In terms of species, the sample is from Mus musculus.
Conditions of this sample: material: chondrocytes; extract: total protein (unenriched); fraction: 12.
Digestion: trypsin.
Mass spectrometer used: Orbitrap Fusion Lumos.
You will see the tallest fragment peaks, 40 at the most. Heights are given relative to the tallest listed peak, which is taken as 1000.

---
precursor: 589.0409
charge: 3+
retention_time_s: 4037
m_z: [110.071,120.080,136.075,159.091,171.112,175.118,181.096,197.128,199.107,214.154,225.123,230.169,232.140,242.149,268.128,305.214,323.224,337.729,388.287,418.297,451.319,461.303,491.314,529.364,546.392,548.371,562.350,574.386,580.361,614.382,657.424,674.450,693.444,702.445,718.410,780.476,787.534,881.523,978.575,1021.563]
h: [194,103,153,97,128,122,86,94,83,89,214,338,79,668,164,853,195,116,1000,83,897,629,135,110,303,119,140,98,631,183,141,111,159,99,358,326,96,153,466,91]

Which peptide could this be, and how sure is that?
IQLK(tmtpro)PTSIEK(tmtpro) [0.90]; else IQK(tmtpro)LPTSIEK(tmtpro) [0.05]
The peaks leave doubt about the order of one residue pair.

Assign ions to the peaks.
214.154	a2+
225.123	b2-NH3+
242.149	b2+
305.214	cleaved tag
451.319	y1+
562.350	y2-H2O+
580.361	y2+
674.450	internal QLK(tmtpro)
693.444	y3+
780.476	y4+
787.534	b4+
881.523	y5+
978.575	y6+